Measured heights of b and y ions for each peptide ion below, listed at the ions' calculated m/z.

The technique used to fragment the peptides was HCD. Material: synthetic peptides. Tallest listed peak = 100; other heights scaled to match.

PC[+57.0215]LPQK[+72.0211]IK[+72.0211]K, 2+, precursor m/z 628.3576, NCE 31
885.540(100%) [y6]; 998.624(29%) [y7]; 347.229(17%) [y2];
147.113(12%) [y1]; 660.429(8%) [y4]; 460.313(6%) [y3];
788.488(5%) [y5]; 443.274(5%) [y6²⁺]; 499.816(5%) [y7²⁺];
371.175(2%) [b3]

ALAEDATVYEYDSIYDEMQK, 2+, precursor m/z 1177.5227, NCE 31
1583.657(100%) [y12]; 185.128(50%) [b2]; 813.345(43%) [y6];
1291.551(40%) [y10]; 650.281(37%) [y5]; 1682.725(33%) [y13];
1420.594(31%) [y11]; 535.254(30%) [y4]; 500.235(29%) [b5];
406.212(27%) [y3]; 385.208(23%) [b4]; 275.171(16%) [y2];
771.388(16%) [b8]; 1013.461(15%) [y8]; 256.166(15%) [b3];
571.272(15%) [b6]; 792.332(14%) [y12²⁺]; 672.320(13%) [b7];
1783.773(12%) [y14]; 147.113(12%) [y1]; 934.452(10%) [b9];
926.429(9%) [y7]; 1854.810(7%) [y15]; 1969.837(2%) [y16];
1541.701(2%) [b14]; 1063.494(1%) [b10]

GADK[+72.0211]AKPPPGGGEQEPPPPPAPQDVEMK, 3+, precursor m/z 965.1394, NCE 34
1208.598(100%) [y11]; 1111.545(84%) [y10]; 604.803(76%) [y11²⁺];
556.276(76%) [y10²⁺]; 1491.707(64%) [b15]; 653.329(63%) [y12²⁺];
701.855(59%) [y13²⁺]; 1305.651(48%) [y12]; 1014.492(45%) [y9];
515.246(36%) [b5]; 846.403(31%) [y7]; 1402.703(29%) [y13];
278.153(28%) [y2]; 1234.606(20%) [b13]; 147.113(15%) [y1];
444.209(13%) [b4]; 740.394(13%) [b7]; 506.264(12%) [y4];
244.093(7%) [b3]; 837.446(6%) [b8]; 643.341(6%) [b6];
621.291(6%) [y5]; 934.499(5%) [b9]; 843.410(5%) [b17²⁺];
129.066(3%) [b2]

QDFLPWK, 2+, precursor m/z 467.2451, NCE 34
430.245(100%) [y3]; 333.192(43%) [y2]; 147.113(22%) [y1];
543.329(12%) [y4]; 244.093(7%) [b2]; 391.161(6%) [b3];
690.397(4%) [y5]; 805.424(3%) [y6]; 272.168(2%) [y4²⁺]

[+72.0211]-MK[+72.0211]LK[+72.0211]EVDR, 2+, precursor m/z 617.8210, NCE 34
831.457(100%) [y6]; 718.373(90%) [y5]; 404.185(52%) [b2];
518.257(37%) [y4]; 175.119(34%) [y1]; 1031.573(30%) [y7];
389.214(15%) [y3]; 290.146(15%) [y2]; 204.069(8%) [b1];
517.269(6%) [b3]; 416.232(3%) [y6²⁺]; 516.290(3%) [y7²⁺];
359.690(2%) [y5²⁺]

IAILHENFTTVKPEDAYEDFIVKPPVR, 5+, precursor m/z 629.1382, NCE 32
185.128(100%) [b2]; 468.293(97%) [y4]; 298.213(39%) [b3];
596.388(34%) [y5]; 695.456(25%) [y6]; 887.954(24%) [y15²⁺];
175.119(19%) [y1]; 411.297(19%) [b4]; 478.308(17%) [y8²⁺];
592.305(16%) [y15³⁺]; 865.443(12%) [y22³⁺]; 404.774(12%) [y7²⁺];
784.414(11%) [y20³⁺]; 635.004(11%) [y16³⁺]; 684.388(9%) [b12²⁺];
808.540(6%) [y7]; 600.343(6%) [y10²⁺]; 1094.034(5%) [b19²⁺];
911.129(5%) [y23³⁺]; 1167.568(5%) [b20²⁺]; 791.441(5%) [b7];
952.002(4%) [y16²⁺]; 1199.678(4%) [y10]; 717.393(4%) [y12²⁺];
668.026(4%) [y17³⁺]; 1070.636(4%) [y9]; 890.467(3%) [b16²⁺];
234.650(2%) [y4²⁺]; 681.874(2%) [y11²⁺]; 1001.536(2%) [y17²⁺];
701.709(2%) [y18³⁺]; 938.509(2%) [b8]; 348.232(2%) [y6²⁺];
535.821(2%) [y9²⁺]; 548.355(2%) [b5]; 274.187(2%) [y2];
298.698(2%) [y5²⁺]; 1362.742(1%) [y11]; 774.906(1%) [y13²⁺];
270.185(1%) [y7³⁺]; 520.282(1%) [b9²⁺]; 274.681(1%) [b5²⁺]

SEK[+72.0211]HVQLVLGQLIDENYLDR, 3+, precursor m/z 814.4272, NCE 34
175.119(100%) [y1]; 924.406(79%) [y7]; 774.407(54%) [y13²⁺];
993.536(50%) [b8]; 1163.642(48%) [b10]; 894.468(45%) [b7];
809.379(39%) [y6]; 1150.574(38%) [y9]; 781.384(37%) [b6];
1547.806(31%) [y13]; 653.325(28%) [b5]; 830.949(19%) [y14²⁺];
217.082(19%) [b2]; 680.336(18%) [y5]; 1106.620(14%) [b9];
554.257(12%) [b4]; 497.272(12%) [b8²⁺]; 566.293(11%) [y4]

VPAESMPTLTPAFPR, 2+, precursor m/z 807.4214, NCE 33
999.562(100%) [y9]; 175.119(44%) [y1]; 801.462(26%) [y7];
1217.635(21%) [y11]; 397.208(15%) [b4]; 1417.714(15%) [y13];
197.128(14%) [b2]; 1130.603(12%) [y10]; 688.378(11%) [y6];
587.330(11%) [y5]; 484.240(9%) [b5]; 268.166(7%) [b3];
1346.677(6%) [y12]; 272.172(6%) [y2]; 902.509(5%) [y8]

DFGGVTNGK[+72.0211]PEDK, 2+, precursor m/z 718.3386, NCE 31
488.235(100%) [y4]; 960.463(41%) [y8]; 377.146(30%) [b4];
147.113(24%) [y1]; 263.103(24%) [b2]; 859.416(18%) [y7];
262.140(17%) [y2]; 745.373(15%) [y6]; 1173.575(14%) [y11];
1059.532(10%) [y9]; 320.124(9%) [b3]; 688.351(7%) [y5];
1116.553(6%) [y10]; 476.214(6%) [b5]; 480.735(5%) [y8²⁺];
430.211(4%) [y7²⁺]; 391.182(3%) [y3]; 577.262(2%) [b6];
748.326(2%) [b8]; 645.286(1%) [b12²⁺]; 660.825(1%) [y12²⁺];
948.442(1%) [b9]

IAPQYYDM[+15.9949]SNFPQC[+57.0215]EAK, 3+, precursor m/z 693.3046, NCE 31
147.113(100%) [y1]; 732.334(65%) [y6]; 185.128(49%) [b2];
218.150(46%) [y2]; 573.303(34%) [b5]; 347.193(14%) [y3];
736.366(11%) [b6]; 410.240(7%) [b4]; 851.393(7%) [b7];
635.282(3%) [y5]; 879.403(3%) [y7]; 1346.572(3%) [b11];
366.671(2%) [y6²⁺]; 1443.625(2%) [b12]; 1199.504(2%) [b10];
1080.478(1%) [y9]

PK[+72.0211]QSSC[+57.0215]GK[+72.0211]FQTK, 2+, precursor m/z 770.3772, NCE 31
298.176(100%) [b2]; 426.235(46%) [b3]; 147.113(45%) [y1];
600.299(22%) [b5]; 780.425(21%) [y6]; 248.160(17%) [y2];
513.267(11%) [b4]; 376.219(9%) [y3]; 523.287(6%) [y4];
817.351(3%) [b7]

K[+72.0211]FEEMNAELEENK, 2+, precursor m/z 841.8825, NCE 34
632.325(100%) [y5]; 147.113(91%) [y1]; 1335.573(74%) [y11];
348.192(73%) [b2]; 477.234(58%) [b3]; 946.448(51%) [y8];
519.241(43%) [y4]; 261.156(43%) [y2]; 1077.488(41%) [y9];
832.405(40%) [y7]; 1206.531(29%) [y10]; 1482.642(24%) [y12];
390.198(17%) [y3]

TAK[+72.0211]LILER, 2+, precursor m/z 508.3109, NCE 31
173.092(100%) [b2]; 643.414(58%) [y5]; 175.119(44%) [y1];
530.330(36%) [y4]; 843.530(35%) [y6]; 373.208(25%) [b3];
417.246(18%) [y3]; 422.269(16%) [y6²⁺]; 304.162(13%) [y2];
914.567(2%) [y7]; 457.787(1%) [y7²⁺]; 599.376(1%) [b5]

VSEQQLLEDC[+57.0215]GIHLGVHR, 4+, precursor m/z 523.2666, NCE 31
646.812(100%) [y11²⁺]; 703.354(81%) [y12²⁺]; 685.352(61%) [b6];
524.777(59%) [y9²⁺]; 175.119(52%) [y1]; 718.411(51%) [y6];
582.291(50%) [y10²⁺]; 572.267(49%) [b5]; 468.268(49%) [y4];
581.352(32%) [y5]; 444.209(26%) [b4]; 312.178(24%) [y2];
444.762(22%) [y8²⁺]; 411.246(15%) [y3]; 888.516(13%) [y8];
759.896(12%) [y13²⁺]; 187.108(11%) [b2]; 359.709(11%) [y6²⁺];
592.305(9%) [y15³⁺]; 798.436(6%) [b7]; 1163.574(6%) [y10];
639.316(5%) [b17³⁺]; 831.495(4%) [y7]; 840.406(4%) [b15²⁺];
291.180(4%) [y5²⁺]; 316.150(4%) [b3]; 1048.547(2%) [y9];
664.330(1%) [y17³⁺]; 350.187(1%) [y9³⁺]